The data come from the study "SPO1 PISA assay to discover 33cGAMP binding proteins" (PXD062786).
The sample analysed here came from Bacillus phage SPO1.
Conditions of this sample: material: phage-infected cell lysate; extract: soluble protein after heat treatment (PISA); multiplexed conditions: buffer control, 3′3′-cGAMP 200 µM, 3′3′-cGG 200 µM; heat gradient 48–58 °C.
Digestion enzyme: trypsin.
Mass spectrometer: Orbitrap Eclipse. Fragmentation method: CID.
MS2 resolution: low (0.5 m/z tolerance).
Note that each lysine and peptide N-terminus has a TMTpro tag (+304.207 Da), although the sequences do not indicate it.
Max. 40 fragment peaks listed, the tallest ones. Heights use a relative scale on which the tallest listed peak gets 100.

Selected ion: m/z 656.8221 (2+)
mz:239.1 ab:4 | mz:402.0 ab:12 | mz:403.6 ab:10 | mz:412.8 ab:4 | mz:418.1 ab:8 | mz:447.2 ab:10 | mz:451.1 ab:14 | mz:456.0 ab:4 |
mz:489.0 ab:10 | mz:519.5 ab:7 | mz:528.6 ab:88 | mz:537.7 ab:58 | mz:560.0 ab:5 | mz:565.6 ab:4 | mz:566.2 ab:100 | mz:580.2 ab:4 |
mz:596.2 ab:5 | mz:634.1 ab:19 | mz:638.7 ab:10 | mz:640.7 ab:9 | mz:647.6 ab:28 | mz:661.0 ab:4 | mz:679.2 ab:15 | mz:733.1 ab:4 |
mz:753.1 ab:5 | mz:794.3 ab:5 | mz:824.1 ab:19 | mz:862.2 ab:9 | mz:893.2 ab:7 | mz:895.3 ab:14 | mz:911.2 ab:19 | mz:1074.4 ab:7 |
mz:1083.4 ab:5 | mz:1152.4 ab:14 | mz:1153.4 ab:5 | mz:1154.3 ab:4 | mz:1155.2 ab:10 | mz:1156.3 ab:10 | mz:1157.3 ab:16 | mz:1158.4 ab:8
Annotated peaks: 239.1 is y2 | 402.0 is y3 | 489.0 is y4 | 560.0 is y5 | 661.0 is y6 | 753.1 is b4 | 824.1 is b5 | 911.2 is b6 | 1074.4 is b7 | 634.1 is b3-18 | 893.2 is b6-18 | 647.6 is parent-18(2+)
Peptide: SM(+15.99)ITASYGY (confident, 99%)
Mods: oxidation on M2
Chemical formula: C52[13C]7H90N10[15N]2O19S
Mass error: -3.4 ppm
Cleavages seen: 5 of 8
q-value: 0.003
Neutral mass: 1311.630 Da
Cleavage: one end was not made by the enzyme
Order not shown by the fragments: S1-I3, G8-Y9